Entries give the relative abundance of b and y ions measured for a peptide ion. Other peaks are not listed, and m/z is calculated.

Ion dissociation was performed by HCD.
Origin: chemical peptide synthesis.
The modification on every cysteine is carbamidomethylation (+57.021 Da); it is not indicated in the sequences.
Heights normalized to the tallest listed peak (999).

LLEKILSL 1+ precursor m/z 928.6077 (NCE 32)
219.134 20 y2
227.175 330 b2
356.218 300 b3
484.313 440 b4
573.397 100 y5
597.397 999 b5
702.440 70 y6
710.481 480 b6
797.513 200 b7
815.524 20 y7

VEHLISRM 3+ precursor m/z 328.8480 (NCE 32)
150.058 20 y1
306.159 30 y2
340.192 10 b6++
366.177 180 b3
378.713 200 y6++
393.191 509 y3
443.234 20 y7++
479.261 10 b4
506.276 749 y4
619.360 999 y5
756.419 20 y6

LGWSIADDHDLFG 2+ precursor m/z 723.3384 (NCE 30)
171.113 400 b2
223.108 999 y2
357.192 519 b3
444.224 410 b4
555.746 250 b10++
588.278 380 y5
703.305 260 y6
818.332 430 y7
889.369 829 y8
1002.453 430 y9
1089.485 999 y10
1110.485 480 b10
1223.569 260 b11
1275.564 200 y11

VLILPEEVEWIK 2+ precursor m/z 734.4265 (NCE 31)
147.113 50 y1
213.160 999 b2
260.197 30 y2
326.244 779 b3
439.328 60 b4
446.276 90 y3
515.266 440 y8++
571.808 100 y9++
575.319 60 y4
674.387 40 y5
803.430 50 y6
932.472 50 y7
1029.525 989 y8
1142.609 230 y9
1255.693 140 y10

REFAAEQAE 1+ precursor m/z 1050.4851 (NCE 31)
286.151 240 b2
347.156 140 y3
504.257 210 b4
575.294 160 b5
704.336 999 b6
832.395 240 b7
903.432 629 b8

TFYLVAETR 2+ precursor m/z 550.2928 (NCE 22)
249.123 529 b2
276.167 50 y2
405.209 70 y3
412.187 350 b3
426.235 150 y7++
476.246 400 y4
499.769 40 y8++
525.271 170 b4
575.315 509 y5
624.339 90 b5
688.399 420 y6
695.376 30 b6
851.462 999 y7

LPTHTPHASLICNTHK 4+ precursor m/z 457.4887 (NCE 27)
147.113 65 y1
211.144 52 b2
284.172 52 y2
330.150 39 y5++
385.219 65 y3
386.692 26 y6++
392.709 26 b7++
394.201 26 y10+++
426.552 39 y11+++
443.234 13 y7++
460.235 13 y12+++
471.743 246 b9++
486.750 65 y8++
499.262 143 y4
505.921 182 y13+++
515.261 13 b14+++
522.269 143 y9++
528.285 246 b10++
539.604 350 y14+++
571.955 999 y15+++
584.827 52 b11++
590.798 78 y10++
639.325 104 y11++
659.293 311 y5
689.848 104 y12++
758.378 91 y13++
772.377 117 y6
808.902 78 y14++
885.461 65 y7
972.493 78 y8
1043.530 52 y9

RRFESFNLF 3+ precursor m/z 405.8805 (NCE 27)
166.086 240 y1
279.170 10 y2
295.164 20 b4++
338.680 40 b5++
412.214 100 b6++
469.236 999 b7++
525.778 130 b8++
937.464 50 b7

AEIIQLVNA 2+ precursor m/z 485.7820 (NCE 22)
201.087 400 b2
204.098 999 y2
303.166 200 y3
314.171 410 b3
416.250 150 y4
427.255 280 b4
544.309 230 y5
555.314 340 b5
657.393 90 y6
668.398 749 b6
767.466 450 b7